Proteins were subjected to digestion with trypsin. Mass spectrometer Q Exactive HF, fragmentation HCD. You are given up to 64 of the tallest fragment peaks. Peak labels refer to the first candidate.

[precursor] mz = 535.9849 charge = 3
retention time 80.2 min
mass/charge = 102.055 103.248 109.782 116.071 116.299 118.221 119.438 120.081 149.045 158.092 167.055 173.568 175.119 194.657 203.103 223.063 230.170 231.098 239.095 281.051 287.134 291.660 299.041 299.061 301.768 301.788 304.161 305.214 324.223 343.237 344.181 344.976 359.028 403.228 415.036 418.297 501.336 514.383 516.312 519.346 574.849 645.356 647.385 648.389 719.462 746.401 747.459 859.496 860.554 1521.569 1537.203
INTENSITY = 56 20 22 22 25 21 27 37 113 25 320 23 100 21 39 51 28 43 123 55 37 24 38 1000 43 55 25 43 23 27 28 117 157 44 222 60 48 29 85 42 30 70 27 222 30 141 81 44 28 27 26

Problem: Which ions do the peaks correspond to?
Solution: 102.055 imm(E), 158.092 y1-NH3, 175.119 y1, 287.134 y2-NH3, 304.161 y2, 305.214 cleaved tag, 344.181 internal LTE, 403.228 y3, 418.297 b1, 501.336 b2-H2O, 516.312 y4, 519.346 b2, 645.356 y5, 648.389 b3, 719.462 a4, 746.401 y6, 747.459 b4, 859.496 y7, 860.554 b5

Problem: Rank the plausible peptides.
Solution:
#1 [TMTpro]-LTEVLTEIVER	almost certain, 99%

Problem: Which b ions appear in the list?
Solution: b1, b2, b3, b4 and b5.

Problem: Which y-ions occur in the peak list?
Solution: y1, y2, y3, y4, y5, y6 and y7.

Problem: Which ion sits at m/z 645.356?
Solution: The peak at m/z 645.356 is y5: the last 5 residues (EIVER), charge 1+.